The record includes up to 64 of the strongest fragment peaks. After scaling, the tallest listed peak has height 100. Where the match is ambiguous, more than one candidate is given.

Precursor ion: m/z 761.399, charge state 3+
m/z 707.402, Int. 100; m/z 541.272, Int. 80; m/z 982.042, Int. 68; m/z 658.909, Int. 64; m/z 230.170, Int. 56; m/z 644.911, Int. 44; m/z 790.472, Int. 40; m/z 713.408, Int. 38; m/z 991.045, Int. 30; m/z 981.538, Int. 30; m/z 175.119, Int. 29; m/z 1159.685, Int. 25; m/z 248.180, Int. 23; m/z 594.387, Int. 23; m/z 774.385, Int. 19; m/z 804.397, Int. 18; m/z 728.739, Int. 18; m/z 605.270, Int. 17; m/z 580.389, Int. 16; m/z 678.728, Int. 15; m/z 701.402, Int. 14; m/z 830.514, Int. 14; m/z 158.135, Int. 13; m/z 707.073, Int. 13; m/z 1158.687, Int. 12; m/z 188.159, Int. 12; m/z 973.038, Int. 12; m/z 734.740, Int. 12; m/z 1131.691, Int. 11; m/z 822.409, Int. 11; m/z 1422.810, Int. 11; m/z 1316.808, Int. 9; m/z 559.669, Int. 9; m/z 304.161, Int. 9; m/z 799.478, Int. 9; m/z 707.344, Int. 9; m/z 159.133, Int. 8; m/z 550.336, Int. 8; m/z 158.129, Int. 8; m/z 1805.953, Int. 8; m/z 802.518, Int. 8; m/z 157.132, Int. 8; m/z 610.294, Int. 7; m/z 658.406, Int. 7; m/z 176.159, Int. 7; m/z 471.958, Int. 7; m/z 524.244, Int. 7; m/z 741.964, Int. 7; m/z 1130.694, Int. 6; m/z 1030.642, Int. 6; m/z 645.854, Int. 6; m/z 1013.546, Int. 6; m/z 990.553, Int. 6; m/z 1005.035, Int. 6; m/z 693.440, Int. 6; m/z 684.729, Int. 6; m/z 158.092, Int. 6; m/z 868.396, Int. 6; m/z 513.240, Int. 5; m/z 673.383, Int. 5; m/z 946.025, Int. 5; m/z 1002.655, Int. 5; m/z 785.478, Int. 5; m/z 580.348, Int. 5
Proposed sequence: [TMT6plex]-GK[TMT6plex]GEK[TMT6plex]EPPS[Phospho]PGM[Oxidation]ER
Chance of being right: 0.90
Could also be: none close
Formula: C86[13C]12H164N22[15N]3O32PS
Calculated mass: 2281.1746 Da
Share of listed intensity explained: 34%
Bond coverage: 6 of 13
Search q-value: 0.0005
From protein: Ribosomal RNA processing protein 1 homolog A (RRP1, P56182)
Residues: 375-388
Organism: Homo sapiens
Observed mass: 2281.175 Da
Peak annotations: y1-17 (158.092), y1 (175.119), intact tag (230.170), y2 (304.161), y5-64 (541.272), b5^2+ (594.387), y5 (605.270), b6^2+ (658.909), p-98^3+ (728.739), b9-98^2+ (790.472), a4 (802.518), b4 (830.514), y8-98 (868.396), b6 (1316.808)

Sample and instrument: The sample derives from Homo sapiens. Conditions of this sample: material: biliary tract cancer cells; strain: KKU-213; time: 30 min; extract: Fe(III)-IMAC phosphopeptide enrichment. The sample was digested using trypsin. Which instrument? Q Exactive.